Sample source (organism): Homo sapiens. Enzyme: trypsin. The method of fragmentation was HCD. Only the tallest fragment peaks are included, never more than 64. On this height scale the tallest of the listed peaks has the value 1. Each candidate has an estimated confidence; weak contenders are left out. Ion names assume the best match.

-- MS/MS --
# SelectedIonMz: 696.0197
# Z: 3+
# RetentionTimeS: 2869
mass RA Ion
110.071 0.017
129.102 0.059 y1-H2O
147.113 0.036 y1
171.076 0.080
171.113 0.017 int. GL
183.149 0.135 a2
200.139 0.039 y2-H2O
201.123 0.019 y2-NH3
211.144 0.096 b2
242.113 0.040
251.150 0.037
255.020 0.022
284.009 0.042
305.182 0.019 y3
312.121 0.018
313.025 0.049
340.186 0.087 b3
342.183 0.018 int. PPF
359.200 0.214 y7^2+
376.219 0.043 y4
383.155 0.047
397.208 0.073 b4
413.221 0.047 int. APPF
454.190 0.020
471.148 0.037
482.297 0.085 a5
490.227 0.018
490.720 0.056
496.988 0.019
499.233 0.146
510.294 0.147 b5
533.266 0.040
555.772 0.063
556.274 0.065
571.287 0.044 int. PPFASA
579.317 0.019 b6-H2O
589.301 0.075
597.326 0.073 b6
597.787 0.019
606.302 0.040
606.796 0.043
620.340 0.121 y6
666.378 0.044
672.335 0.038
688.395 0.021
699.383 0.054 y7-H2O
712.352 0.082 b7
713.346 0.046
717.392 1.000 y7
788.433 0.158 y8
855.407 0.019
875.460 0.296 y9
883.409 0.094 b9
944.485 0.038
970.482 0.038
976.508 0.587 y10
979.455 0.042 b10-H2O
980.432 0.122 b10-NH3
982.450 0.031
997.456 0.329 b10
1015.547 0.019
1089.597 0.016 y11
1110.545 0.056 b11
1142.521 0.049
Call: PLEGLSN[Deamidated]GNNITSAPPFASAK
Confidence: 98%
PTMs: deamidation on N7
Theoretical neutral mass: 2085.0378 Da
Precursor error: -0.3 ppm
Share of listed intensity explained: 76%
Protein match: Nuclear pore complex protein Nup50 (NUP50, Q9UKX7)
Residues: 84-104
Residues the ladder does not order: P1-L2, G8-N9, P16-F17, S19-A20